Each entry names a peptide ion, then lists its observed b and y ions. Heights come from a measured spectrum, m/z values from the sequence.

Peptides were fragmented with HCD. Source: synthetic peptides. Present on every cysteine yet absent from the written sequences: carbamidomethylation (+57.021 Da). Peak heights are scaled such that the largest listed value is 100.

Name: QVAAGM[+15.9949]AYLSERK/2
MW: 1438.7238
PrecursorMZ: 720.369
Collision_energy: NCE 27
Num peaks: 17
228.134 56 b2
299.171 22 b3
303.214 22 y2
519.289 44 y4
535.769 11 y9²⁺
571.287 22 y10²⁺
606.806 67 y11²⁺
632.373 33 y5
647.316 33 b12²⁺
656.340 67 y12²⁺
795.436 22 y6
808.366 11 b8
866.473 33 y7
1013.508 11 y8
1070.530 44 y9
1141.567 44 y10
1212.604 100 y11

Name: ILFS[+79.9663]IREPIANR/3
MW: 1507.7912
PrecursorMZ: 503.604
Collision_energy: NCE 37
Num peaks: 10
175.119 82 y1
227.175 50 b2
289.162 11 y2
360.199 27 y3
428.243 27 y7²⁺
473.283 10 y4
484.785 78 y8²⁺
568.285 6 y9²⁺
570.336 100 y5
699.378 49 y6

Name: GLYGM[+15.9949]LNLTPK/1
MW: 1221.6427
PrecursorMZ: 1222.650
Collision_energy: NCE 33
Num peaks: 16
147.113 9 y1
244.166 100 y2
334.176 16 b3
345.213 68 y3
391.198 41 b4
458.297 39 y4
538.233 46 b5
572.340 74 y5
651.317 46 b6
685.424 47 y6
765.360 27 b7
832.460 13 y7
878.444 57 b8
889.481 24 y8
979.492 46 b9
1052.544 13 y9

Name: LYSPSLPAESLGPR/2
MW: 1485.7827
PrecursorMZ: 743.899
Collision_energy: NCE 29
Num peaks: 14
277.155 16 b2
364.187 8 b3
413.725 7 y8²⁺
470.267 5 y9²⁺
529.309 5 y5
562.309 30 y11²⁺
605.825 15 y12²⁺
661.356 1 b6
729.389 2 y7
826.442 100 y8
939.526 8 y9
1026.558 10 y10
1123.611 27 y11
1210.643 16 y12

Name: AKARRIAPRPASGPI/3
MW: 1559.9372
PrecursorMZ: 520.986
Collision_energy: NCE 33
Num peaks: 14
229.155 100 y2
286.176 13 y3
292.193 48 b5²⁺
348.735 9 b6²⁺
384.254 17 b7²⁺
510.831 17 b9²⁺
541.298 9 y6
567.841 9 y11²⁺
645.891 30 y12²⁺
666.902 43 b13²⁺
681.410 9 y13²⁺
794.452 17 y8
865.489 13 y9
978.573 17 y10

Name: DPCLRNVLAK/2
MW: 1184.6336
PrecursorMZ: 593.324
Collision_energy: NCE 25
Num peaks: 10
147.113 3 y1
218.150 3 y2
428.211 2 b7²⁺
484.753 2 b8²⁺
487.284 1 y8²⁺
520.271 2 b9²⁺
535.811 100 y9²⁺
855.414 2 b7
968.498 4 b8
1039.535 3 b9

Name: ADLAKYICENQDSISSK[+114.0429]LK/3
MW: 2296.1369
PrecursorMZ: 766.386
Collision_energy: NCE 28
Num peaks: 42
147.113 10 y1
187.071 11 b2
260.197 11 y2
300.155 26 b3
371.193 16 b4
395.245 2 y6²⁺
468.236 1 b8²⁺
496.275 2 y8²⁺
499.287 7 b5
502.335 10 y3
532.758 2 b9²⁺
560.304 2 y9²⁺
589.367 29 y4
589.779 4 b10²⁺
617.325 4 y10²⁺
653.808 14 b11²⁺
662.351 22 b6
676.399 100 y5
681.847 1 y11²⁺
711.322 4 b12²⁺
754.838 5 b13²⁺
761.862 7 y12²⁺
775.435 48 b7
789.483 34 y6
818.404 2 y13²⁺
876.515 56 y7
899.936 3 y14²⁺
935.466 17 b8
963.983 9 y15²⁺
991.542 66 y8
999.502 10 y16²⁺
1056.044 4 y17²⁺
1064.508 18 b9
1113.557 2 y18²⁺
1119.600 11 y9
1178.551 10 b10
1233.643 5 y10
1306.610 2 b11
1362.686 2 y11
1421.637 2 b12
1508.669 1 b13
1522.717 2 y12

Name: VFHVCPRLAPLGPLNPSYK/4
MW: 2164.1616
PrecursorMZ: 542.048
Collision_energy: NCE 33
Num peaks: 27
147.113 17 y1
247.144 4 b2
247.634 7 y4²⁺
310.176 15 y2
337.185 2 b8³⁺
360.864 9 b9³⁺
361.198 5 y6²⁺
384.203 28 b3
397.208 10 y3
409.724 20 y7²⁺
448.732 2 b7²⁺
483.271 6 b4
494.261 55 y4
505.274 10 b8²⁺
540.792 100 b9²⁺
589.319 11 b10²⁺
608.304 36 y5
643.302 4 b5
645.861 13 b11²⁺
674.371 76 b12²⁺
721.388 22 y6
722.898 2 b13²⁺
779.440 4 b14²⁺
818.441 10 y7
875.462 9 y8
1080.577 9 b9
1347.735 1 b12

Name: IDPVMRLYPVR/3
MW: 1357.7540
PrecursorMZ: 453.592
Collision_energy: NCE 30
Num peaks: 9
175.119 5 y1
229.118 10 b2
371.240 4 y3
467.768 12 y7²⁺
517.302 16 y8²⁺
534.303 1 y4
565.829 100 y9²⁺
623.342 16 y10²⁺
647.388 2 y5